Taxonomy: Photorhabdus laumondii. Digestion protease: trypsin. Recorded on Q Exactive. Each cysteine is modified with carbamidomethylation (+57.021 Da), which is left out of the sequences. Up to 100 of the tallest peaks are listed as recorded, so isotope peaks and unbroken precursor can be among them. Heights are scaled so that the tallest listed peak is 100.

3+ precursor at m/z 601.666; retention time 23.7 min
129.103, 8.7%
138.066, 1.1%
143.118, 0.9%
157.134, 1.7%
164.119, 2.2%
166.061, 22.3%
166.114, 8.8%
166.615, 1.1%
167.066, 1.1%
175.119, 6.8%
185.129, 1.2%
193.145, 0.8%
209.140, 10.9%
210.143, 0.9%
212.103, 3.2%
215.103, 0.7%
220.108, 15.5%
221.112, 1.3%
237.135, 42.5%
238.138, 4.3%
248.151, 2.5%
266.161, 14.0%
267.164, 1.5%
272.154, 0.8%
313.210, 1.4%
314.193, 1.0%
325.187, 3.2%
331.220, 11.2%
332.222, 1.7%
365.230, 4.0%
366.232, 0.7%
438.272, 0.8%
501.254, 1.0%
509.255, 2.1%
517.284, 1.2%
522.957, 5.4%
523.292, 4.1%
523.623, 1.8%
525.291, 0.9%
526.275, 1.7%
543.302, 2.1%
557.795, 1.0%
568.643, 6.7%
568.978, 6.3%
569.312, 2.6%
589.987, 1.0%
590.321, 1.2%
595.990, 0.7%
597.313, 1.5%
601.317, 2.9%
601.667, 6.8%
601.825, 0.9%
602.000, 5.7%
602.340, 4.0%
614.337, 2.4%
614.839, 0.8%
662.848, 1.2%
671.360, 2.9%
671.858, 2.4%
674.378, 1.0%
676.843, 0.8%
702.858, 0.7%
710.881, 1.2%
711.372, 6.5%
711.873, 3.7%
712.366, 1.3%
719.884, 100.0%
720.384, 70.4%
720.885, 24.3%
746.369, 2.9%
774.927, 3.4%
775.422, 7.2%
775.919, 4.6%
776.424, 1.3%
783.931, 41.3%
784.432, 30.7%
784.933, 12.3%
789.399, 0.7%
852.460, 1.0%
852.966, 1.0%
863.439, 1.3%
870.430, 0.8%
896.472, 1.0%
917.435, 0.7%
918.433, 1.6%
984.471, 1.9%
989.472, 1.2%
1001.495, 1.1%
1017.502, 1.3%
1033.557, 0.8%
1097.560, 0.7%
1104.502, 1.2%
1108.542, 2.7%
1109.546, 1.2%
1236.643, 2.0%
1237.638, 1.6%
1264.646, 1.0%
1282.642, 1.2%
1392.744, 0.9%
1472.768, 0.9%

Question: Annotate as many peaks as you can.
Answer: 175.119 = y1 +R; 331.220 = y2 +R; 166.114 = y2 2+; 543.302 = y4 +PD; 272.154 = y4 2+; 614.337 = y5 +A; 1001.495 = y8 +NCL; 501.254 = y8 2+; 557.795 = y9 2+ +I; 671.360 = y11 2+ +NL; 719.884 = y12 2+ +P; 783.931 = y13 2+ +K; 522.957 = y13 3+; 852.460 = y14 2+ +H; 568.643 = y14 3+; 237.135 = b2 +VH; 365.230 = b3 +K; 1472.768 = b13; 313.210 = y2-H2O; 314.193 = y2-NH3; 525.291 = y4-H2O; 526.275 = y4-NH3; 597.313 = y5-NH3; 870.430 = y7-NH3; 984.471 = y8-NH3; 1097.560 = y9-NH3; 662.848 = y11-NH3 2+; 710.881 = y12-H2O 2+; 711.372 = y12-NH3 2+; 774.927 = y13-H2O 2+; 775.422 = y13-NH3 2+; 209.140 = a2; 595.990 = parent-NH3 3+; 601.667 = parent 3+; 157.134 = int(LA-CO); 185.129 = int(LA); 212.103 = int(PN); 266.161 = int(HK); 325.187 = int(PNL); 438.272 = int(PNLI); 166.615 = y2 2+ isotope; 210.143 = a2 isotope; 238.138 = b2 isotope; 267.164 = int(HK) isotope; 332.222 = y2 isotope; 366.232 = b3 isotope; 523.292 = y13 3+ isotope; 523.623 = y13 3+ 2nd isotope; 568.978 = y14 3+ isotope; 569.312 = y14 3+ 2nd isotope; 602.000 = parent 3+ isotope; 602.340 = parent 3+ 2nd isotope; 671.858 = y11 2+ isotope; 711.873 = y12-NH3 2+ isotope; 712.366 = y12-NH3 2+ 2nd isotope; 720.384 = y12 2+ isotope; 720.885 = y12 2+ 2nd isotope; 775.919 = y13-NH3 2+ isotope; 776.424 = y13-NH3 2+ 2nd isotope; 784.432 = y13 2+ isotope; 784.933 = y13 2+ 2nd isotope; 852.966 = y14 2+ isotope

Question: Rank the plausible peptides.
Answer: VHKPNLINCLAPDRR
Match confidence: 99%